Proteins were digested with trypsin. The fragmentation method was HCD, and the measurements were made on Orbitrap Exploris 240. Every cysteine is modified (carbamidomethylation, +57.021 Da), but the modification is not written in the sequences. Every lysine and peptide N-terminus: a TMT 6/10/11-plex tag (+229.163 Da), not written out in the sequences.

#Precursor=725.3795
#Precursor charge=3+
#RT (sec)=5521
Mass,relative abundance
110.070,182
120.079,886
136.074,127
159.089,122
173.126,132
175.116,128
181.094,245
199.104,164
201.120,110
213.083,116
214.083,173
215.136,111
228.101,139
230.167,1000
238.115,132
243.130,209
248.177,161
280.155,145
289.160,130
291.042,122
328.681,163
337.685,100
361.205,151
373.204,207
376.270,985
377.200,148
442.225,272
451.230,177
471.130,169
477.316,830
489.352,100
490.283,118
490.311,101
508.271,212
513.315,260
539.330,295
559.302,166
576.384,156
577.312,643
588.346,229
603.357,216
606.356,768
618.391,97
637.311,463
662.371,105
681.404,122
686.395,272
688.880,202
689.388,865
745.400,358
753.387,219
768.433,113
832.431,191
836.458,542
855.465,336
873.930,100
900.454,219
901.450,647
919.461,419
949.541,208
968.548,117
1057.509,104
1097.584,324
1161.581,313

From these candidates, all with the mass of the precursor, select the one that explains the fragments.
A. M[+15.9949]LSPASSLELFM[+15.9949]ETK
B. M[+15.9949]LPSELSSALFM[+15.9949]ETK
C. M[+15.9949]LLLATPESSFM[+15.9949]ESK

Final answer: A, M[+15.9949]LSPASSLELFM[+15.9949]ETK. Matched b and y fragment ions: 12 for A, 8 for B and 3 for C.

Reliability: 99%
Matched peaks:
230.17: whole tag
376.27: y1
120.08: immonium F
689.39: y4-CH4SO
477.32: y2
606.36: y3
901.45: b7-H2O
577.31: b3
836.46: y5-CH4SO
919.46: b7
745.40: b5
855.47: b7-CH4SO
1097.58: b9-CH4SO
1161.58: b9
513.32: b3-CH4SO
588.35: y3-H2O
753.39: y4
900.45: y5
243.13: internal LE
949.54: y6-CH4SO
832.43: b6
559.30: b3-H2O
377.20: b1
173.13: internal LS-CO
681.40: b5-CH4SO
490.28: b2
968.55: b8-CH4SO
768.43: b6-CH4SO
215.14: internal LE-CO
201.12: internal LS